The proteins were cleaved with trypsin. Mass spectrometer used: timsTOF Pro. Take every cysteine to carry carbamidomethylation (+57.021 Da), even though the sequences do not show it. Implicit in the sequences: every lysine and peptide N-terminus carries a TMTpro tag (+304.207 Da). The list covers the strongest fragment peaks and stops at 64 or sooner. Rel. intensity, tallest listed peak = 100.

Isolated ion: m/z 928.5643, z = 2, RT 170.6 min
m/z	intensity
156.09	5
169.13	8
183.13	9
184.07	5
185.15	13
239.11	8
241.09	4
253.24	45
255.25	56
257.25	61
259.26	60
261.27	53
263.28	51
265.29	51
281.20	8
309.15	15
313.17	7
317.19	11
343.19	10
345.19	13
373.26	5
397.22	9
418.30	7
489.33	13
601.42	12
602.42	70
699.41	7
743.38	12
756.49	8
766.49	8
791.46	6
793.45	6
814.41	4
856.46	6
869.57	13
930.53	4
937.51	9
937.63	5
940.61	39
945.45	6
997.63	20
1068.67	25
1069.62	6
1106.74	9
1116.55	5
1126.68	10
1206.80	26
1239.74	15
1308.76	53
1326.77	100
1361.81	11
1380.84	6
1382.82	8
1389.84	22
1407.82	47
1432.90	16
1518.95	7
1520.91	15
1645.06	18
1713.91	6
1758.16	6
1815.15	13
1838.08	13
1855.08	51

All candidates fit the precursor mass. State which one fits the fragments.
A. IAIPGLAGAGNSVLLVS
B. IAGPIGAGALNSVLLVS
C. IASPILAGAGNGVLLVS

Option A.

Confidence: 99%
Fragment ions: b12 1326.77, b3 602.42, b12-H2O 1308.76, b13-H2O 1407.82, b7 940.61, b9 1068.67, b8 997.63, b14-H2O 1520.91, b11 1239.74, b6 869.57, b2 489.33, b5 756.49, b1 418.30